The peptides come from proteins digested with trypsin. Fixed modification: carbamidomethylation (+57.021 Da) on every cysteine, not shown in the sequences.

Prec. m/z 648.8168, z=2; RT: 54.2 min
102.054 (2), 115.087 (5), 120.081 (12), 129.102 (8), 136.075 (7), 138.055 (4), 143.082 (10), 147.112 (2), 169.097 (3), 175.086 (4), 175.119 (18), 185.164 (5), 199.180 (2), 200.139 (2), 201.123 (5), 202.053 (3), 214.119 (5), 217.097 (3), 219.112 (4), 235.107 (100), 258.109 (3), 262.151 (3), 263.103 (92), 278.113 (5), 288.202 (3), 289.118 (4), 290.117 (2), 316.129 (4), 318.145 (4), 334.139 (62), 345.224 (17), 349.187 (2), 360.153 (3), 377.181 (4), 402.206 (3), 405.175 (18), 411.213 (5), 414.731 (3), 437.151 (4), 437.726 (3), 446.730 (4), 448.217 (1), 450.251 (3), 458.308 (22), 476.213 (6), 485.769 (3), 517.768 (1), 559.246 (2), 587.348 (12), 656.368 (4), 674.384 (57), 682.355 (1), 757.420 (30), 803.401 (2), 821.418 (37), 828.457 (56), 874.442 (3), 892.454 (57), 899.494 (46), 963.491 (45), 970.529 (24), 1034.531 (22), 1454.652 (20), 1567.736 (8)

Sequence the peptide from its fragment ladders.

The 2+ precursor ion, m/z 648.8168, has neutral mass 1295.619 Da.

y ladder from the C-terminus, baseline water + proton = 19.018:
y1 175.119: +156.101 = R
y2 288.202: +113.083 = L/I
y3 345.224: +57.022 = G
y4 458.308: +113.084 = L/I
y5 587.348: +129.040 = E
y6 674.384: +87.036 = S
y7 821.418: +147.034 = M(+15.99)
y8 892.454: +71.036 = A
y9 963.491: +71.037 = A
y10 1034.531: +71.040 = A
Step from the final y ion to the whole peptide (MH+): 262.10 = a gap that fits D + F, or M + M (order open)

The b series goes from the N-terminus, and its starting value is a proton (1.007):
b2 263.103: +262.096 = a gap that fits D + F, or M + M (order open)
b3 334.139: +71.036 = A
b4 405.175: +71.036 = A
b5 476.213: +71.038 = A

These singly charged ions give only part of the sequence: <262.096>AAAM(+15.99)SELGLR. L is written for L/I.

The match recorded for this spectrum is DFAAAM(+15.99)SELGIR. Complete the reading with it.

The gap of 262.096 is DF, calculated 262.095.
The peptide's calculated mass is 1295.618 Da.

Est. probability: 99%
Peak annotations:
- y1+, 175.12
- y2+, 288.20
- y3+, 345.22
- y4+, 458.31
- y5+, 587.35
- y6+, 674.38
- y7+, 821.42
- y7++, 411.21
- y8+, 892.45
- y8++, 446.73
- y9+, 963.49
- y10+, 1034.53
- y10++, 517.77
- b2+, 263.10
- b3+, 334.14
- b4+, 405.18
- b5+, 476.21
- y6-H2O+, 656.37
- y7-CH4SO+, 757.42
- y7-H2O+, 803.40
- y7-H2O++, 402.21
- y8-CH4SO+, 828.46
- y8-H2O+, 874.44
- y8-CH4SO++, 414.73
- y8-H2O++, 437.73
- y9-CH4SO+, 899.49
- y10-CH4SO+, 970.53
- y10-CH4SO++, 485.77
- b3-H2O+, 316.13
- b6-CH4SO+, 559.25
- a2+, 235.11
- a4+, 377.18
- a5+, 448.22
- internal AA-CO, 115.09
- internal AA, 143.08
- internal AAA, 214.12
- internal FA, 219.11
- internal AAM(+15.99), 290.12
- imm E, 102.05
- imm F, 120.08